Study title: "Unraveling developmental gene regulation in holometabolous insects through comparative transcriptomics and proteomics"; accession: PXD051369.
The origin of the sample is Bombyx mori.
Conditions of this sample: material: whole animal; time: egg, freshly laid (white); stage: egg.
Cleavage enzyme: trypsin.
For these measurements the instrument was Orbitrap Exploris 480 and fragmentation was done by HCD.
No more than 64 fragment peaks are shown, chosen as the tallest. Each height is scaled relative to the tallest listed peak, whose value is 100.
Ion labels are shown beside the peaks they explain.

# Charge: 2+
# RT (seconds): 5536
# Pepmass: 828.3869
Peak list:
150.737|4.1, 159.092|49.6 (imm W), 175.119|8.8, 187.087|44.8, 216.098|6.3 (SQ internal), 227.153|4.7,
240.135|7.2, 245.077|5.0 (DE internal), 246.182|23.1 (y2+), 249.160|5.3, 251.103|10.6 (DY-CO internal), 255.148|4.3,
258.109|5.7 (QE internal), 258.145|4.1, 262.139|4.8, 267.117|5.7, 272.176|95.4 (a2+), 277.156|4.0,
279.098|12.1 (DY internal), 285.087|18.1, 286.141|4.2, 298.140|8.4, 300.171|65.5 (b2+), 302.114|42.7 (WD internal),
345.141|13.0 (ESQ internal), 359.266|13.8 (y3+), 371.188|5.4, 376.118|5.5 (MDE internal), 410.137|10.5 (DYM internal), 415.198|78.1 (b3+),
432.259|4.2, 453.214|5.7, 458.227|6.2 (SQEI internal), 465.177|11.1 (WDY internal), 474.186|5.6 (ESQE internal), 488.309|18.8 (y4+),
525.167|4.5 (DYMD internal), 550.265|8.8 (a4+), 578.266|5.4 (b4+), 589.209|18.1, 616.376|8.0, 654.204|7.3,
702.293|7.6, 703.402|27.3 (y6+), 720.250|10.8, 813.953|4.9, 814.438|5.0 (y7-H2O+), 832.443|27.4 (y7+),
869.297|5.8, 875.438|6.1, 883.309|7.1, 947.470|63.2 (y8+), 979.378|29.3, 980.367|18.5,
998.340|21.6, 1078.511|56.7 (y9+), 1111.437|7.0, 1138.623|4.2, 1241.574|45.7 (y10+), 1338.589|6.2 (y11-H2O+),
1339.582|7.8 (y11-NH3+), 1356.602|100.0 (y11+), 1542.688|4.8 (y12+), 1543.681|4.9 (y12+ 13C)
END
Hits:
1. LWDYMDESQEIVK [99%]
Modifications: none
Chemical formula: C74H110N16O25S
Calculated monoisotopic mass: 1654.7549 Da
Error: +2.6 ppm
Neutral mass: 1654.759 Da
Order not fixed by the main ion series: S8-Q9, V12-K13